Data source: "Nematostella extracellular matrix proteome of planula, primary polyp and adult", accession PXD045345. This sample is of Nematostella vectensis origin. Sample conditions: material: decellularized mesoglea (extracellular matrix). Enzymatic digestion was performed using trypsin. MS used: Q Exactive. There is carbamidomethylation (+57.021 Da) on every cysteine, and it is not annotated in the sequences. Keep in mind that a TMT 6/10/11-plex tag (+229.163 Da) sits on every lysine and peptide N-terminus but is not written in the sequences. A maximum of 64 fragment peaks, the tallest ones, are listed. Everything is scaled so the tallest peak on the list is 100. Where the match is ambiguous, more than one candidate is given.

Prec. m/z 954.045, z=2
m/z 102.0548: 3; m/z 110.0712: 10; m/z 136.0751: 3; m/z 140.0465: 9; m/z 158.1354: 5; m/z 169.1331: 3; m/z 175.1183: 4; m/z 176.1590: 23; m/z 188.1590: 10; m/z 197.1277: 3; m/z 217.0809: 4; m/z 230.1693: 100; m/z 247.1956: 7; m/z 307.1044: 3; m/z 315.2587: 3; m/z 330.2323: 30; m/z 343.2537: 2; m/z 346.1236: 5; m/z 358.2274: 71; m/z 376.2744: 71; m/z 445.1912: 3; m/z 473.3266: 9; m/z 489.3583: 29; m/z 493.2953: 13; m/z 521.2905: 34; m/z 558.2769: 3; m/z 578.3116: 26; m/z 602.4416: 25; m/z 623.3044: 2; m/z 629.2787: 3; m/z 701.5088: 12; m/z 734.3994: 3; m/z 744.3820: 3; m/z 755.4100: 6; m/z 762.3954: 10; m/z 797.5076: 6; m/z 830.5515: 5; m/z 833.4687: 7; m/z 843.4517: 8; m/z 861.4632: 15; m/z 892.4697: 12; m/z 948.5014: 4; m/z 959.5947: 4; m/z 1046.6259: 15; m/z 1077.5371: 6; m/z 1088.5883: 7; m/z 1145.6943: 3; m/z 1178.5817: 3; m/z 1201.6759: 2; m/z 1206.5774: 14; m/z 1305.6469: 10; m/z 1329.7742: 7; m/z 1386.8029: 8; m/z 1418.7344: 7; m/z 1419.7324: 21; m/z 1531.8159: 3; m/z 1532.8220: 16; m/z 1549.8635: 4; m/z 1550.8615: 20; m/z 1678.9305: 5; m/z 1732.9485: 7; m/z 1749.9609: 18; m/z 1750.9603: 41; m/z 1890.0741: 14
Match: QYGPSVSEEVLIK
Chance of being right: 99%
Modified residues: only the fixed ones; Calculated mass: 1906.0817 Da; Explained intensity: 70%; Bond coverage: 11 of 12; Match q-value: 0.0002; From protein: ATPase dynein-related AAA domain-containing protein (NEMVEDRAFT_v1g1563, A7T4U1); Protein positions: 177-189; Precursor neutral mass: 1906.075 Da; Residues whose order the peaks leave open: P4-S5
Fragment matches: 376.2744 (y1), 489.3583 (y2), 602.4416 (y3), 701.5088 (y4), 830.5515 (y5), 959.5947 (y6), 1046.6259 (y7), 1145.6943 (y8), 1329.7742 (y10), 1386.8029 (y11), 1549.8635 (y12), 358.2274 (b1), 521.2905 (b2), 578.3116 (b3), 762.3954 (b5), 861.4632 (b6), 948.5014 (b7), 1077.5371 (b8), 1206.5774 (b9), 1305.6469 (b10), 1418.7344 (b11), 1531.8159 (b12), 1532.8220 (y12-NH3), 744.3820 (b5-H2O), 843.4517 (b6-H2O), 330.2323 (a1), 493.2953 (a2), 734.3994 (a5), 833.4687 (a6), 1178.5817 (a9), 217.0809 (int SE), 346.1236 (int SEE), 445.1912 (int VSEE), 629.2787 (int PSVSEE), 102.0548 (imm(E)), 136.0751 (imm(Y)), 230.1693 (whole tag)